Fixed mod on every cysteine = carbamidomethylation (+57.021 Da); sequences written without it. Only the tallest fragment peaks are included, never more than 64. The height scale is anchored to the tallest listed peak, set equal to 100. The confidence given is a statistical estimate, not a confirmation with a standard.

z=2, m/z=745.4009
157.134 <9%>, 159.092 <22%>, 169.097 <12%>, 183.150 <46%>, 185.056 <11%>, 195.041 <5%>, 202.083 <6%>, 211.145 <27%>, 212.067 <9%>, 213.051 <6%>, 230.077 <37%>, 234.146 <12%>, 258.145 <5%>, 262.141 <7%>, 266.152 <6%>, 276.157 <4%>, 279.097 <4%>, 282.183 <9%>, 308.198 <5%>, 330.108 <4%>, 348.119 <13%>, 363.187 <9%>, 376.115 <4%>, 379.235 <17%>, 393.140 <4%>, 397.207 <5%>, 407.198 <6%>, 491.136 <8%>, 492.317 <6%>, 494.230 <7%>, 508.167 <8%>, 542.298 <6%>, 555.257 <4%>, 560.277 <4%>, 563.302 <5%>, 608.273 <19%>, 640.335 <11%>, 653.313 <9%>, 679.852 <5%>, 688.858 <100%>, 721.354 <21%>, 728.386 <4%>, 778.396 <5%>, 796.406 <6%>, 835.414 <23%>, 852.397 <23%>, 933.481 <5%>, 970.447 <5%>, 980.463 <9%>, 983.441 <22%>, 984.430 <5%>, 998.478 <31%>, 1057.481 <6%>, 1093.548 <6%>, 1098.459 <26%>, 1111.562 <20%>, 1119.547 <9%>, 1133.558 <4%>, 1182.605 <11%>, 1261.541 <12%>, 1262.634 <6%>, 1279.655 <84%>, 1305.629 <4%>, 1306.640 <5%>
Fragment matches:
169.10 int PA
183.15 a2
202.08 int NS
211.15 b2
262.14 y2
266.15 int PPA
282.18 int PAL
308.20 b3
363.19 y3
379.24 b4
492.32 b5
542.30 int PPALY
563.30 y5
640.34 y12(2+)
679.85 y13-H2O(2+)
688.86 y13(2+)
778.40 y7
835.41 y8
980.46 y9-H2O
998.48 y9
1093.55 y10-H2O
1111.56 y10
1182.61 y11
1262.63 y12-NH3
1279.66 y12
Best match: LPPALYGTNSLTDK
Confidence in the match: 99%
Elemental formula: C67H108N16O22
Calculated monoisotopic mass: 1488.7824 Da
Precursor error: +3.2 ppm
Share of listed intensity explained: 56%
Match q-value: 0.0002
Likely co-fragmented peptide: DNYDMMINSMEK, 2+, precursor 745.80. Ions: b2 230.08, y2 276.16, b3 393.14, y3 407.20, y4 494.23, b4 508.17, y5 608.27, y6 721.35, y7 852.40, y8 983.44, y9 1098.46

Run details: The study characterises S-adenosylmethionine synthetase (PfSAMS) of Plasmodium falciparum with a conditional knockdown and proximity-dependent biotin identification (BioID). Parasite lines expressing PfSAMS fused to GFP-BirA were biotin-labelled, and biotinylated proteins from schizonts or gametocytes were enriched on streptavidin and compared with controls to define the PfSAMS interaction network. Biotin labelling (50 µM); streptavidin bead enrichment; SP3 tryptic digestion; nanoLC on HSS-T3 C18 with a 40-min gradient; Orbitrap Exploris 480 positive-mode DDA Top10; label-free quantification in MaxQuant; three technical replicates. The sample: organism: Plasmodium falciparum; strain: NF54; extract: streptavidin pull-down of biotinylated proteins; method: nanoLC-MS/MS Orbitrap Exploris 480 DDA positive mode. Enzyme: trypsin. The spectra were recorded with HCD fragmentation.